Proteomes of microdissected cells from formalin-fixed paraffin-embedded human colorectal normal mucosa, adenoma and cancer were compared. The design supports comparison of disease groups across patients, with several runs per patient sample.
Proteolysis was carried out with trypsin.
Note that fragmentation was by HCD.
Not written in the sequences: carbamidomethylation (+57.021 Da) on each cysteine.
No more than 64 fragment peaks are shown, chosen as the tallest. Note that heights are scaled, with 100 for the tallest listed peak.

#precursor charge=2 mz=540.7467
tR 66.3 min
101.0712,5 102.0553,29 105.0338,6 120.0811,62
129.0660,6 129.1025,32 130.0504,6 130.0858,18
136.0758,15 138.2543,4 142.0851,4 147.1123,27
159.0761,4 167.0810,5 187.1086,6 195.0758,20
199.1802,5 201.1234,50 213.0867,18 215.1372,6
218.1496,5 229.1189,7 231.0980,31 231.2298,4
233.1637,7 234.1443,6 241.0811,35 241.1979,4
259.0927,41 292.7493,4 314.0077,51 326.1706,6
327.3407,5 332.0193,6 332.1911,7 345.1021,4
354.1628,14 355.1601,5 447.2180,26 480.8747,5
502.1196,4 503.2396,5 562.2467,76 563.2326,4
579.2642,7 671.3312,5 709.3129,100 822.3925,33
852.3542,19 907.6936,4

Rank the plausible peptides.
EEIFDDNAK [very strong, 99%]

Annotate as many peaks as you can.
147.1123 [y1], 218.1496 [y2], 332.1911 [y3], 447.2180 [y4], 562.2467 [y5], 709.3129 [y6], 355.1601 [y6(2+)], 822.3925 [y7], 259.0927 [b2], 129.1025 [y1-H2O], 130.0858 [y1-NH3], 201.1234 [y2-NH3], 241.0811 [b2-H2O], 354.1628 [b3-H2O], 102.0553 [a1], 231.0980 [a2], 345.1021 [int. DDN], 120.0811 [immonium F]

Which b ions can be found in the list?
b2.

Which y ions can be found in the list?
y1, y2, y3, y4, y5, y6 and y7.

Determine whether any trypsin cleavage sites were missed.
Zero missed sites.

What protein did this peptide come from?
Putative segment polarity protein dishevelled homolog DVL1P1 (DVL1P1, P54792), residues 61 to 69; it is shared, with other genes numbering 1.